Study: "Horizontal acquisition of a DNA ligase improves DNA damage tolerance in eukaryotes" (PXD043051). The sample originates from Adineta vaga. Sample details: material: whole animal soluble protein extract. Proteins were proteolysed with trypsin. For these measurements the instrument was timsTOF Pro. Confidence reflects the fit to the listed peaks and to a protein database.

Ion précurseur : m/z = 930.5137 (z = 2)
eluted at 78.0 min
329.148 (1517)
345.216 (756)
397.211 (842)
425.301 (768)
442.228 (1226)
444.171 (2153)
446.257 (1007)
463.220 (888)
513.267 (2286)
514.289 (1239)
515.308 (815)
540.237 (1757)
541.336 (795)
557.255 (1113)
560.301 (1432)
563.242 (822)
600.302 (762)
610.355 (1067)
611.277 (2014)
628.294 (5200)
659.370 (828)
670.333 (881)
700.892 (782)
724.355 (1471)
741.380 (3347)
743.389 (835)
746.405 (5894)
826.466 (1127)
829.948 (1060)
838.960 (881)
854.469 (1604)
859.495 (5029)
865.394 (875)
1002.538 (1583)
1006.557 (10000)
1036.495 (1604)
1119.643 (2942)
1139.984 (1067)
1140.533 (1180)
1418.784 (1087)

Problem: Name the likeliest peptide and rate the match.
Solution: AIQEADLIFISVNTPTK (prob. 0.99)

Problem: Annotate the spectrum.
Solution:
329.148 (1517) internal QEA
345.216 (756) y3
397.211 (842) ?
425.301 (768) ?
442.228 (1226) b4
444.171 (2153) internal QEAD
446.257 (1007) y4
463.220 (888) ?
513.267 (2286) b5
514.289 (1239) ?
515.308 (815) ?
540.237 (1757) ?
541.336 (795) ?
557.255 (1113) ?
560.301 (1432) y5
563.242 (822) ?
600.302 (762) a6
610.355 (1067) ?
611.277 (2014) b6-17
628.294 (5200) b6
659.370 (828) y6
670.333 (881) ?
700.892 (782) y13-18(2+)
724.355 (1471) b7-17
741.380 (3347) b7
743.389 (835) ?
746.405 (5894) y7
826.466 (1127) a8
829.948 (1060) y15-17(2+)
838.960 (881) ?
854.469 (1604) b8
859.495 (5029) y8
865.394 (875) ?
1002.538 (1583) ?
1006.557 (10000) y9
1036.495 (1604) ?
1119.643 (2942) y10
1139.984 (1067) ?
1140.533 (1180) ?
1418.784 (1087) y13

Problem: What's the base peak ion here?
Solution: m/z 1006.557 is identified as y9, representing the last 9 residues (FISVNTPTK), charge 1+.

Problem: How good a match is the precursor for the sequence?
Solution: The deviation from the calculated m/z of 930.5093 is +4.7 ppm.